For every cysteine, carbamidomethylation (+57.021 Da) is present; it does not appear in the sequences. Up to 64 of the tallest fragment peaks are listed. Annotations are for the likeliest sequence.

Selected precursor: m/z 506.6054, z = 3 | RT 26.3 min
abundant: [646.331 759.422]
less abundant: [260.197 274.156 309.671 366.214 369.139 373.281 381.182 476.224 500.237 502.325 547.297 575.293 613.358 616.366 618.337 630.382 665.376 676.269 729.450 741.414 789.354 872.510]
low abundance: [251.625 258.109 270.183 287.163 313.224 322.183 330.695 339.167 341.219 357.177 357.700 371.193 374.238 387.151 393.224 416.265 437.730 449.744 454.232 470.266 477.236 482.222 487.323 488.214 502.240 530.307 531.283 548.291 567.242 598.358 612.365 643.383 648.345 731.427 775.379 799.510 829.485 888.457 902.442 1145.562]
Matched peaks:
260.197: y2 +LK
374.238: y3 +N
487.323: y4 +I
616.366: y5 +E
729.450: y6 +L
665.376: y11 2+
676.269: b6
789.354: b7 +L
902.442: b8 +L
598.358: y5-H2O
First choice: GMSREDLLEINLK
Reliability: 99%
PTMs: none | Elemental formula: C64H112N18O22S | Mass error: +1.6 ppm | Backbone bonds with an ion: 7 of 12 | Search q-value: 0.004 | Source protein: Malate dehydrogenase (mdh, Q6ZZC6) | Position in protein: 91-103 | Stretches of unproven order: G1-M2, S3-D6, L12-K13

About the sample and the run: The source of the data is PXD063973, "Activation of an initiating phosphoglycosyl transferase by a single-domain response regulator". Organism of origin: Myxococcus xanthus DK 1622. Sample details: strain: DK1622 background; material: cells. Protease: trypsin. Measured on Orbitrap Exploris 480 (HCD).